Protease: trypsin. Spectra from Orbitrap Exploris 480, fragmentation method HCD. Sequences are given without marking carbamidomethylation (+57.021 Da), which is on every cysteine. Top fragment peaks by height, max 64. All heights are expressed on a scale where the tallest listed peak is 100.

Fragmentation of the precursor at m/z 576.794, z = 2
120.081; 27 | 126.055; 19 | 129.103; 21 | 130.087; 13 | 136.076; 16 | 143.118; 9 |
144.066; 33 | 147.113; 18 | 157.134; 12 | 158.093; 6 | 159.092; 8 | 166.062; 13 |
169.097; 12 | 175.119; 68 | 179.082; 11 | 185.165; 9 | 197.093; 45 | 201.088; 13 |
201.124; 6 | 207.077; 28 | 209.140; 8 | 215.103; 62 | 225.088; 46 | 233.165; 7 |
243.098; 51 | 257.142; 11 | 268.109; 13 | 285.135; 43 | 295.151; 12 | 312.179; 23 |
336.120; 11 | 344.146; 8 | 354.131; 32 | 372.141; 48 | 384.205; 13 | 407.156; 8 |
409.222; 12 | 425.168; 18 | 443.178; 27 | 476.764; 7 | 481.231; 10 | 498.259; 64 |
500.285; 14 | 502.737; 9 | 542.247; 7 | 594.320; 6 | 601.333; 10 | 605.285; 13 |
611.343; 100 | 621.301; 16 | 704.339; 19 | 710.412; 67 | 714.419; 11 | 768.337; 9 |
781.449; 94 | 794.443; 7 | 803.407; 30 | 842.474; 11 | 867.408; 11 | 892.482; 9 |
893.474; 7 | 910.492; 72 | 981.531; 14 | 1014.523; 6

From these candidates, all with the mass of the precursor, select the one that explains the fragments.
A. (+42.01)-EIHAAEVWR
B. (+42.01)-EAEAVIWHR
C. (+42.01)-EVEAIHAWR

The answer is B.

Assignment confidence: 0.85
Labelled peaks: y1+ = 175.119, y2+ = 312.179, y3+ = 498.259, y4+ = 611.343, y5+ = 710.412, y6+ = 781.449, y7+ = 910.492, y8+ = 981.531, b2+ = 243.098, b3+ = 372.141, b4+ = 443.178, b5+ = 542.247, y1-NH3+ = 158.093, y2-NH3+ = 295.151, y3-NH3+ = 481.231, y4-NH3+ = 594.320, y7-H2O+ = 892.482, b2-H2O+ = 225.088, b3-H2O+ = 354.131, b4-H2O+ = 425.168, a1+ = 144.066, a2+ = 215.103, a3+ = 344.146, internal AE = 201.088, Imm-W = 159.092